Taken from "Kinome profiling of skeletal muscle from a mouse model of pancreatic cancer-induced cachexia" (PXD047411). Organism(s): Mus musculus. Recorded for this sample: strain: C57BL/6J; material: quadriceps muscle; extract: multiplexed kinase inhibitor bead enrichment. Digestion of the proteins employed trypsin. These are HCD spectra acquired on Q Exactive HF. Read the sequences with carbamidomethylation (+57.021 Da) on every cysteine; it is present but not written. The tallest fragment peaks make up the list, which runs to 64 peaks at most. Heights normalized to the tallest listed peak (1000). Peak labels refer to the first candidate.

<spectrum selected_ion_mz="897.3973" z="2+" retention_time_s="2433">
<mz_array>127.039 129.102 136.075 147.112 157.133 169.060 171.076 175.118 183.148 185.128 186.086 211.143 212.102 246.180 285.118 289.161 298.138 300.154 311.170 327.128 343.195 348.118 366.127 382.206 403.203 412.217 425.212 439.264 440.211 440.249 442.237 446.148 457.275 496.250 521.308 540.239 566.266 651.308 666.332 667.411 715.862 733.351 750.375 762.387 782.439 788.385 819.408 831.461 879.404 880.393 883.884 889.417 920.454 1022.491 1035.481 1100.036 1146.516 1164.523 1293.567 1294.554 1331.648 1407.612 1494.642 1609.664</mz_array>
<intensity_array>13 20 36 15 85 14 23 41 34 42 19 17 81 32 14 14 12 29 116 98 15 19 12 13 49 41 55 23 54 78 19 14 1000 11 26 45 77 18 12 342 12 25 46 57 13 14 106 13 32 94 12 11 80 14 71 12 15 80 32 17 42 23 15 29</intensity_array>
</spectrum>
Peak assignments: y7+ = 819.408, a2+ = 157.133, y10+ = 1164.523, y8+ = 920.454, y4+ = 566.266, y9+ = 1035.481, y6+ = 762.387, y3+ = 403.203, b2+ = 185.128, y1+ = 175.118, immonium Y = 136.075, y11+ = 1293.567, b3+ = 300.154, y14+ = 1609.664, y12+ = 1407.612, y13+ = 1494.642, y10-H2O+ = 1146.516, y2+ = 289.161, DSNE internal = 446.148
Leading candidate: AIDSNEEDTGPVYNNR
Confidence: 99%
Formula: C73H112N22O31
Calculated mass: 1792.7864 Da
Matched intensity: 25%
Source protein: Voltage-dependent L-type calcium channel subunit alpha-1S (Cacna1s, Q02789)
Position in protein: 1023-1038
Neutral mass: 1792.780 Da
Order taken from the database: A1-I2, P11-V12